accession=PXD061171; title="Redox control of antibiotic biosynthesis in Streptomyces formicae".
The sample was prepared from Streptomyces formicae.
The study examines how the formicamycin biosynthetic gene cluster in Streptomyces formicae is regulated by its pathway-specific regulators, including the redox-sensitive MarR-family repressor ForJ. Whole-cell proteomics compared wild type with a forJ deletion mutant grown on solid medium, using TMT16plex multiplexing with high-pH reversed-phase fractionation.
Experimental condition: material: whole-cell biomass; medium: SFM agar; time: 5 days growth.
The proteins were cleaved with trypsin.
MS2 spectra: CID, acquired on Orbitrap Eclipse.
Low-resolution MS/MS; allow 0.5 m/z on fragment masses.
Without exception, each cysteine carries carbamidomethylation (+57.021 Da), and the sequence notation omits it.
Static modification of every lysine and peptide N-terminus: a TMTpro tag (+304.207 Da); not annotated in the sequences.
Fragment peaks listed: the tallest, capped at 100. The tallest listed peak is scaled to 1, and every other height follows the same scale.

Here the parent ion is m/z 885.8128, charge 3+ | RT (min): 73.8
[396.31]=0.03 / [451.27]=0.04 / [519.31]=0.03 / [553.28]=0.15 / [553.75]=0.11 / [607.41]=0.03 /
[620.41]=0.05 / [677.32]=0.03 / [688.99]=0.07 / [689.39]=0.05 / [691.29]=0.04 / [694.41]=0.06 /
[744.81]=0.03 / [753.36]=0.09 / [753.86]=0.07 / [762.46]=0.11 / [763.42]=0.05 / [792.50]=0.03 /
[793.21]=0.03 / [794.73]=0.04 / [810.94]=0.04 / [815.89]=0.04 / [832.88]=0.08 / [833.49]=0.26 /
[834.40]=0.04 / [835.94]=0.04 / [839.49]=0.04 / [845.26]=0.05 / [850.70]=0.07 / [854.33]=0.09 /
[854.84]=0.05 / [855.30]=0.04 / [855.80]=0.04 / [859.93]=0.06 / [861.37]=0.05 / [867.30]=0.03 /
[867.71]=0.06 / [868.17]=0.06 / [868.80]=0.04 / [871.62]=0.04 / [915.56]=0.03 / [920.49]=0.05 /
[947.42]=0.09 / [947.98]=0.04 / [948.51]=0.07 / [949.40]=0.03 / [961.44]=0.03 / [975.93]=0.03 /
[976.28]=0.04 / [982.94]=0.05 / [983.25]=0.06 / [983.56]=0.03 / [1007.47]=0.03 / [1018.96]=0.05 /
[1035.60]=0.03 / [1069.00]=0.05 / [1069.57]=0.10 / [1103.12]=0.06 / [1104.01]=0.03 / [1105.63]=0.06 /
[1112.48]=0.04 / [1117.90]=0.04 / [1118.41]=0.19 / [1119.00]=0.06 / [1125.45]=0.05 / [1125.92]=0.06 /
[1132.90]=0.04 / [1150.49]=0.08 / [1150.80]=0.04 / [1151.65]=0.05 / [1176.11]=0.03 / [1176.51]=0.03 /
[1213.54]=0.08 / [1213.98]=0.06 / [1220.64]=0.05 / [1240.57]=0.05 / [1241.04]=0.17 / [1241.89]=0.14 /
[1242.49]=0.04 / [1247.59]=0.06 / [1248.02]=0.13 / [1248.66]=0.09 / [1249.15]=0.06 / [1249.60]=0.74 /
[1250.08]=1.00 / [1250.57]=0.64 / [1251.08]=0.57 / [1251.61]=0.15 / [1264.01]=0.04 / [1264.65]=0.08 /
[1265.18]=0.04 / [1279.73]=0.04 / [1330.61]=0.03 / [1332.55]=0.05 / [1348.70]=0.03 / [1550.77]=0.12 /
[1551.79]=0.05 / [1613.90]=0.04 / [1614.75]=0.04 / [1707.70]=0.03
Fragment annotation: 451.27 y1+ | 607.41 y2+ | 1105.63 y7+ | 553.28 y7++ | 1220.64 y8+ | 688.99 y10++ | 753.36 y11++ | 810.94 y12++ | 854.33 y13++ | 947.42 y14++ | 983.25 y15++ | 1069.00 y17++ | 519.31 b2+ | 620.41 b3+ | 691.29 b4+ | 762.46 b5+ | 1035.60 b7+ | 1150.49 b8+ | 1279.73 b9+ | 1550.77 b12+ | 1103.12 b18++ | 763.42 b5+ 13C | 1551.79 b12+ 13C
Peptide matches:
1. TLTAAWSDEGVDNAEALRK (confidence 99%)
Chemical formula: C103[13C]14H189N27[15N]4O38 | Theoretical neutral mass: 2654.4161 Da | Share of listed intensity explained: 17% | Backbone bonds with an ion: 12 of 18 | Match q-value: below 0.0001 | Taxon: Streptomyces formicae | Order not shown by the fragments: T1-L2, G10-V11, N13-L17